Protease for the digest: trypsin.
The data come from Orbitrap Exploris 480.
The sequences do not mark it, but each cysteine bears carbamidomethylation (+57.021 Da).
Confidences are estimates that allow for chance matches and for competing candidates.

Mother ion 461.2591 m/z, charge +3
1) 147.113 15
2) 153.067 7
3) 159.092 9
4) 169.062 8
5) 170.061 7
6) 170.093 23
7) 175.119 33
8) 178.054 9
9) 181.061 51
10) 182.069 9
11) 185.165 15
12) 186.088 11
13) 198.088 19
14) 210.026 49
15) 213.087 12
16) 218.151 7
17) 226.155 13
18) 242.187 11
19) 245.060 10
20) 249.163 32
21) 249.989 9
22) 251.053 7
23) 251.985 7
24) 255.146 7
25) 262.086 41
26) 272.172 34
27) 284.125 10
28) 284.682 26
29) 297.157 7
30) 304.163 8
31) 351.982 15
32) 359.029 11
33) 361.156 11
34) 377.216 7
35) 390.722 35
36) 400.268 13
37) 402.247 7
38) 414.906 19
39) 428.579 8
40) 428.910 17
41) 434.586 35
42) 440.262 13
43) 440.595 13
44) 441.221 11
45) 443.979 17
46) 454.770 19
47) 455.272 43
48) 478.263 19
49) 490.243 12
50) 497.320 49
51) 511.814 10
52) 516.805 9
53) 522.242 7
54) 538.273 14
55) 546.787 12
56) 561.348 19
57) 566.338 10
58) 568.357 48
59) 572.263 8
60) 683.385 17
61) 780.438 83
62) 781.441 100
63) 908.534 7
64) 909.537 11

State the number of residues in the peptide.
The peptide is 12 residues long.

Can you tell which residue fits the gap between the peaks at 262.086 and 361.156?
Between the peaks lies a gap of 99.070, matching valine (V), for which the residue mass is 99.068.

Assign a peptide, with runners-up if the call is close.
NM[Oxidation]VIKPDAPKPR
Estimated probability: 99%
Could also be: -

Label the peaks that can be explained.
ion	m/z
y1	175.119
b2-64	198.088
b2-17	245.060
y4^2	249.163
y2-17	255.146
b2	262.086
y2	272.172
int. PDA	284.125
y5^2	284.682
b3-64	297.157
b3	361.156
y7^2	390.722
y3	400.268
y8^2	454.770
y4	497.320
y5	568.357
y6	683.385
y7	780.438
y8	908.534

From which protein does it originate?
Protoporphyrinogen oxidase (Ppx1, Q9T0P9), residues 478 to 489.